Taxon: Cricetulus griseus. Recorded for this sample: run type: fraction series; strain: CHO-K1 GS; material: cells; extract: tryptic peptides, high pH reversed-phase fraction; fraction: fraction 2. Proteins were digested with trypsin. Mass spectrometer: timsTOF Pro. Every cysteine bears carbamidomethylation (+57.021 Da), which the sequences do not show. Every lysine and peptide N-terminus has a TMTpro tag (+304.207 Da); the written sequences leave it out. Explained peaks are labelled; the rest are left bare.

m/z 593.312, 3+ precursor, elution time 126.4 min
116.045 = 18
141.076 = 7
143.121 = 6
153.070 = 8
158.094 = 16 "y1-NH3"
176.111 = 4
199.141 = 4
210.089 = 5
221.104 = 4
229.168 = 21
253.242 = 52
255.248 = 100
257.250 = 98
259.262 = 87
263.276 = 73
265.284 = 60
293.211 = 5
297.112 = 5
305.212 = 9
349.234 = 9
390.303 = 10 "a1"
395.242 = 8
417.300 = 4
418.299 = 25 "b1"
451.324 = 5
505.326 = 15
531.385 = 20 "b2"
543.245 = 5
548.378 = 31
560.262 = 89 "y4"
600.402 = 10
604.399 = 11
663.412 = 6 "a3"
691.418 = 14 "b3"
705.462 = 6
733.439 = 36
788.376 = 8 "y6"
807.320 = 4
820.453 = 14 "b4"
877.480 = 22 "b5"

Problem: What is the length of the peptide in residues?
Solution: Number of residues: 12.

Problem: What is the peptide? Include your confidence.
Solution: LLCEGLLDPQCR [99%]

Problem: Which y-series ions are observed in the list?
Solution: y4 and y6.

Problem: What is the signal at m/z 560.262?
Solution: The ion y4 accounts for m/z 560.262: the last 4 residues (PQCR), charge 1+.